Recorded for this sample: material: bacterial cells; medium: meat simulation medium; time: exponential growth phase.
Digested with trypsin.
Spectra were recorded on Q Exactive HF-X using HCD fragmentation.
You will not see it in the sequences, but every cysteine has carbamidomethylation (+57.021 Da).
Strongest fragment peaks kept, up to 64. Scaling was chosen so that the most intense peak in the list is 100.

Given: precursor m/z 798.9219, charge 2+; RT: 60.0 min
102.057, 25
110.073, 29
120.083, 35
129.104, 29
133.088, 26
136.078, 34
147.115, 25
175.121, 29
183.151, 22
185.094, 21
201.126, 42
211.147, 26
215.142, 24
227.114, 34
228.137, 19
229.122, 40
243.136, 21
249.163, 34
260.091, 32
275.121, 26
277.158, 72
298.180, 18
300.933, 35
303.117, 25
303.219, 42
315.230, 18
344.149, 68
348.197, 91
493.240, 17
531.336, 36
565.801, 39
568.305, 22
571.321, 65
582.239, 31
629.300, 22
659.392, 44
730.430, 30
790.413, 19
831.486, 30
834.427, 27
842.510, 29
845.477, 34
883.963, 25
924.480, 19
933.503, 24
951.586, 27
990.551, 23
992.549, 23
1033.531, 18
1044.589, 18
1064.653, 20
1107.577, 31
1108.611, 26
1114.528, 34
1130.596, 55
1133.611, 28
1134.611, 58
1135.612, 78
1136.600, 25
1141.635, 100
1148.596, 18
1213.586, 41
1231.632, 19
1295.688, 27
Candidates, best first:
  HDLTPSDTAQLDRK (0.90)
Modified residues: none
Theoretical neutral mass: 1595.7903 Da
Share of listed intensity explained: 17%
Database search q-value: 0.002
Organism: Carnobacterium divergens
Precursor neutral mass: 1595.829 Da
Ion assignments: immonium H (110.07), y1-18 (129.10), y1 (147.12), y2 (303.22), y4 (531.34), y10^2+ (565.80), y5 (659.39), y6 (730.43), y7 (831.49), y10 (1130.60)